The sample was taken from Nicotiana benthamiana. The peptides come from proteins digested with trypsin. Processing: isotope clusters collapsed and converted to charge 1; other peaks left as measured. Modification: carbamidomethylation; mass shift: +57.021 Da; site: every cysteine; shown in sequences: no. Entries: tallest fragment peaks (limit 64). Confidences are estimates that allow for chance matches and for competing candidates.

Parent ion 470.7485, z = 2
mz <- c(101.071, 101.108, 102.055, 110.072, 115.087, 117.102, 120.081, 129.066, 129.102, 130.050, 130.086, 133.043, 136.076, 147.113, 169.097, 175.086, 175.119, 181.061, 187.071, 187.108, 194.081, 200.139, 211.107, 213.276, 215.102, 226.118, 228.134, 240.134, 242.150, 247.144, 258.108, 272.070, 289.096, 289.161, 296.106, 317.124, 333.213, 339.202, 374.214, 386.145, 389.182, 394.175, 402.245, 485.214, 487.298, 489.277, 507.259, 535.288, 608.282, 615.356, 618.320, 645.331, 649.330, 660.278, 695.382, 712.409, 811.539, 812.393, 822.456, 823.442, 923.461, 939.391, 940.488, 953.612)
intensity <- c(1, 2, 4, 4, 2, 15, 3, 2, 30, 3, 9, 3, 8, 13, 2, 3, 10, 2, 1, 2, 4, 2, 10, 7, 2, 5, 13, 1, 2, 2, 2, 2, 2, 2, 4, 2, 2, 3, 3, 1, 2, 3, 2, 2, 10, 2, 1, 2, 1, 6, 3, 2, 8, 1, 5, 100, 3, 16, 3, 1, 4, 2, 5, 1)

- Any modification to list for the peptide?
  Yes. Reportable: oxidation on W4.

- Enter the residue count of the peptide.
  The peptide is 7 residues long.

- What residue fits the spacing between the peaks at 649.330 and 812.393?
  Here the gap is 163.063, a match for tyrosine (Y) with its residue mass of 163.063.

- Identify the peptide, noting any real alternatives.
  * KYNW[+15.9949]SVK - 0.90

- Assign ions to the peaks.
  y1 147.113 | y3 333.213 | y4 535.288 | y5 649.330 | y6 812.393 | b4 608.282 | y1-H2O 129.102 | y1-NH3 130.086 | b3-NH3 389.182 | a1 101.108 | parent 940.488 | imm. Y 136.076

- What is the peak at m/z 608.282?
  m/z 608.282 is b4: the first 4 residues (KYNW), charge 1+.